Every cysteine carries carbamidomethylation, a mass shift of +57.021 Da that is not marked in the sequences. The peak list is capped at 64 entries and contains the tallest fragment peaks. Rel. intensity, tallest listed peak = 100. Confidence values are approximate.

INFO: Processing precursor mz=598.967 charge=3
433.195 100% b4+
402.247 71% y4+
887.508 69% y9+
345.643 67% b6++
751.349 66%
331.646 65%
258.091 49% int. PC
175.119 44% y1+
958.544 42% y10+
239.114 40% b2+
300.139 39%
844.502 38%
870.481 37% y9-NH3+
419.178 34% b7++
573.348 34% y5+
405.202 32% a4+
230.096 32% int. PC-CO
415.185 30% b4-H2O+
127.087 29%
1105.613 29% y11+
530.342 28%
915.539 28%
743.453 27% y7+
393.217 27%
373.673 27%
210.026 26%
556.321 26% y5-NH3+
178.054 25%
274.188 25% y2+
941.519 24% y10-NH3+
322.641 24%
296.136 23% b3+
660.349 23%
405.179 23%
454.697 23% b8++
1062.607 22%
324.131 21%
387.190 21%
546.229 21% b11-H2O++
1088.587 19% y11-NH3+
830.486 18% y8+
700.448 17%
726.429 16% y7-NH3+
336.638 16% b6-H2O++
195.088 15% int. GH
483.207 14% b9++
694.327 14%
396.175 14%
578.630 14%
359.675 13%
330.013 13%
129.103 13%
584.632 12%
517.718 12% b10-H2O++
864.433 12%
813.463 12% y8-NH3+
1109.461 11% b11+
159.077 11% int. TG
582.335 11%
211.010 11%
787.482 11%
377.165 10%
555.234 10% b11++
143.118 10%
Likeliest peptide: HTGHPCFAGSGIK(+43.01)GAVR (good, 90%)
Monoisotopic mass: 1793.8744 Da
Share of listed intensity explained: 59%
Cleavages seen: 13 of 16
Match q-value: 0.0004
Taxon: Candidatus Nitrospira

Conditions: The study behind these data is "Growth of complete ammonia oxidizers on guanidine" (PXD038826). Derived from Candidatus Nitrospira inopinata. Proteomics of the comammox bacterium Nitrospira inopinata grown on guanidine or ammonium as sole substrate. The design compares protein expression between the two substrate treatments, with replicate cultures. enzyme=trypsin. Acquired on Q Exactive HF with HCD.